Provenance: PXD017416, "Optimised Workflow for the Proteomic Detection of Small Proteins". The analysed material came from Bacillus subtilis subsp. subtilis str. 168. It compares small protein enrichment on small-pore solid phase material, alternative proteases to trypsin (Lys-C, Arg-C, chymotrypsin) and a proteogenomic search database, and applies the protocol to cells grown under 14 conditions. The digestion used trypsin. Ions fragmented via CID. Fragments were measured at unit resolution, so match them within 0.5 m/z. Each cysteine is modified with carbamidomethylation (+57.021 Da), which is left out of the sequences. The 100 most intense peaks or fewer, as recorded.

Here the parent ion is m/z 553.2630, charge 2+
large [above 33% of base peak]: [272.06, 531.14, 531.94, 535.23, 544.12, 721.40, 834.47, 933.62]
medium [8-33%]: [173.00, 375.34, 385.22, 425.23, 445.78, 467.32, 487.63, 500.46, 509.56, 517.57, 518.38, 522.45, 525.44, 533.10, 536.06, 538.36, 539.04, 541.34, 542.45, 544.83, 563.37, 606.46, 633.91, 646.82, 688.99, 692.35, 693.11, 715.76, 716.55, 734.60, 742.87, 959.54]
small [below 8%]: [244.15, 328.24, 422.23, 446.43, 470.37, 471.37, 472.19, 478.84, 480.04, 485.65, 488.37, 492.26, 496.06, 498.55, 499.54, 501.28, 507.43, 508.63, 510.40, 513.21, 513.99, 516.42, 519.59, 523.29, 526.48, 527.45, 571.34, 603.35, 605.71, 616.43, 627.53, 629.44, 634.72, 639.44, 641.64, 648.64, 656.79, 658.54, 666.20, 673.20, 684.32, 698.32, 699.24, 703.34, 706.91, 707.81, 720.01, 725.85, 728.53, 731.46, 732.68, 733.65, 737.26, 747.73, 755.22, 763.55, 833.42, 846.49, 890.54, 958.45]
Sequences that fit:
  [Carbamyl]-EVLDACDIK - fairly high, 90%
Mods: carbamylation on the N-terminus
Calculated monoisotopic mass: 1104.5121 Da
Precursor error: -0.6 ppm
Explained intensity: 41%
Bonds covered: 8 of 8
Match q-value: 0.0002
From protein: Malonyl CoA-acyl carrier protein transacylase (fabD, P71019)
Protein positions: 214-222
Species: Bacillus subtilis
Observed mass: 1104.511 Da
Order taken from the database: none
Peak identities:
b(1)+	173.00
a(2)+	244.15
b(2)+	272.06
y(3)+	375.34
b(3)+	385.22
y(8)++	467.32
b(4)+	500.46
b(4)+ 13C	501.28
y(4)-NH3+	518.38
y(4)+	535.23
parent-H2O++	544.12
b(5)+	571.34
y(5)+	606.46
y(6)+	721.40
b(6)+	731.46
y(7)+	834.47
b(7)+	846.49
y(8)+	933.62
b(8)+	959.54